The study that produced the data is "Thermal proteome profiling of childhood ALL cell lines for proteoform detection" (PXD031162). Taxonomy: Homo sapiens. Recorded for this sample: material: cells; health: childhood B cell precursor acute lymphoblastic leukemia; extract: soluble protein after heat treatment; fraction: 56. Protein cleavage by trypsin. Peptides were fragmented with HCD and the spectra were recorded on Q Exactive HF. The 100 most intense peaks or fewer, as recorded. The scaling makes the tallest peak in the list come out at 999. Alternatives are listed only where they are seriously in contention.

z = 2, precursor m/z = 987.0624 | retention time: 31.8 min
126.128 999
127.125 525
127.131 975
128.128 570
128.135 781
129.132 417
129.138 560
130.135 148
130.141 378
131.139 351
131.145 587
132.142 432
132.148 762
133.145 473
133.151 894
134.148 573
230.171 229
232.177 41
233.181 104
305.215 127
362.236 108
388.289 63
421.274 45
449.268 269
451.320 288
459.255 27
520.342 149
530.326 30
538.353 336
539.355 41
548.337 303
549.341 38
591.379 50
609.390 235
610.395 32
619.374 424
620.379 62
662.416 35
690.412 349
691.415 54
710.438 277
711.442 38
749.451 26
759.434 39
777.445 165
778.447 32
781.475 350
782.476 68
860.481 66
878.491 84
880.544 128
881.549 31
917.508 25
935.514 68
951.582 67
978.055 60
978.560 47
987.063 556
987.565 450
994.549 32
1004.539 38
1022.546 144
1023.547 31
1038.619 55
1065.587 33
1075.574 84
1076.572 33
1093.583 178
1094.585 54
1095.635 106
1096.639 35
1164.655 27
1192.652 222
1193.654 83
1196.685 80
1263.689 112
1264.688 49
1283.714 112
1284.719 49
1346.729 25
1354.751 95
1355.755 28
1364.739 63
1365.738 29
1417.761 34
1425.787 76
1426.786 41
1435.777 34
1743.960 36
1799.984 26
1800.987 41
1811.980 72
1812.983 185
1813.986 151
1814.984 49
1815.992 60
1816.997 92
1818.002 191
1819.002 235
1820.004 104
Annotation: 126.128 reporter, 127.125 reporter, 127.131 reporter, 128.128 reporter, 128.135 reporter, 129.132 reporter, 129.138 reporter, 130.135 reporter, 130.141 reporter, 131.139 reporter, 131.145 reporter, 132.142 reporter, 132.148 reporter, 133.145 reporter, 133.151 reporter, 134.148 reporter, 305.215 intact tag, 362.236 b1, 421.274 a2, 449.268 b2, 451.320 y1, 520.342 a3, 530.326 b3-H2O, 538.353 y2, 539.355 y2 13C, 548.337 b3, 549.341 b3 13C, 591.379 y3-H2O, 609.390 y3, 610.395 y3 13C, 619.374 b4, 620.379 b4 13C, 662.416 a5, 690.412 b5, 691.415 b5 13C, 710.438 y4, 711.442 y4 13C, 749.451 a6, 759.434 b6-H2O, 777.445 b6, 778.447 b6 13C, 781.475 y5, 782.476 y5 13C, 860.481 b7-H2O, 878.491 b7, 880.544 y6, 881.549 y6 13C, 917.508 b8-H2O, 935.514 b8, 951.582 y7, 978.055 parent-H2O++, 978.560 parent-H2O++ 13C, 987.063 parent++, 987.565 parent++ 13C, 994.549 a9, 1004.539 b9-H2O, 1022.546 b9, 1023.547 b9 13C, 1038.619 y8, 1065.587 a10, 1075.574 b10-H2O, 1076.572 b10-H2O 13C, 1093.583 b10, 1094.585 b10 13C, 1095.635 y9, 1096.639 y9 13C, 1164.655 a11, 1192.652 b11, 1193.654 b11 13C, 1196.685 y10, 1263.689 b12, 1264.688 b12 13C, 1283.714 y11, 1284.719 y11 13C, 1346.729 b13-H2O, 1354.751 y12, 1355.755 y12 13C, 1364.739 b13, 1365.738 b13 13C, 1417.761 b14-H2O, 1425.787 y13, 1426.786 y13 13C, 1435.777 b14
Proposed peptide: (+304.21)-GSVAASTGSAVATASK(+304.21)
Confidence: high, 99%
Close rivals: none close
Mods: a TMTpro tag on the N-terminus and a TMTpro tag on K16; Monoisotopic mass: 1972.1086 Da; Bonds covered: 15 of 15; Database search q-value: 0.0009; Termini: one end was not made by the enzyme